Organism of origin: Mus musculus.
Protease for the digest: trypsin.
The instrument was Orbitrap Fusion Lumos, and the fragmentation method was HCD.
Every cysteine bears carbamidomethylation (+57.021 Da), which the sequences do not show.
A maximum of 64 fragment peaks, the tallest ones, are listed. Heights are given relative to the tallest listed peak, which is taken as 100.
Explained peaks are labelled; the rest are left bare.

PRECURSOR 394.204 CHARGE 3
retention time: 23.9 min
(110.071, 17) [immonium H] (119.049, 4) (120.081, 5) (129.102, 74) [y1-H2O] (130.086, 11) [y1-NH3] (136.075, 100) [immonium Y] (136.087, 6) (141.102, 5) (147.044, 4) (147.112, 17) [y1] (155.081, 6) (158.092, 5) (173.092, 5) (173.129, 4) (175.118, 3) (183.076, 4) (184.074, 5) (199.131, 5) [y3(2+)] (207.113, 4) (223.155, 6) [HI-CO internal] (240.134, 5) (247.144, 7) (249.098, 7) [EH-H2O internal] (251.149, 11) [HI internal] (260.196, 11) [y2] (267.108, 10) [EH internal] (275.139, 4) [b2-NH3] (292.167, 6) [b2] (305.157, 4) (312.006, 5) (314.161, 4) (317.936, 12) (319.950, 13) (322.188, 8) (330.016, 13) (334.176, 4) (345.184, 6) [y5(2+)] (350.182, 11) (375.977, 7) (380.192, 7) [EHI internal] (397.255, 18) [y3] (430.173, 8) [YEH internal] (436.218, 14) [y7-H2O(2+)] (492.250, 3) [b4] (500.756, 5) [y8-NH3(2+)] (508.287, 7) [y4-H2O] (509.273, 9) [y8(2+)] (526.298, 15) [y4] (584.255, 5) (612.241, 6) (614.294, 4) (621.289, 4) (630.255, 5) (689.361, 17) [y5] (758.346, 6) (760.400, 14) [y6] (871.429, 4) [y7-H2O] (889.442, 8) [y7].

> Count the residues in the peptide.
Peptide length = 9 residues.

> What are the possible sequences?
YKEAYEHIK
Confidence in the match: 99%
Could also be: n/a

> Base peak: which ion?
The peak at m/z 136.075 is assigned to immonium Y, which represents the immonium ion of tyrosine.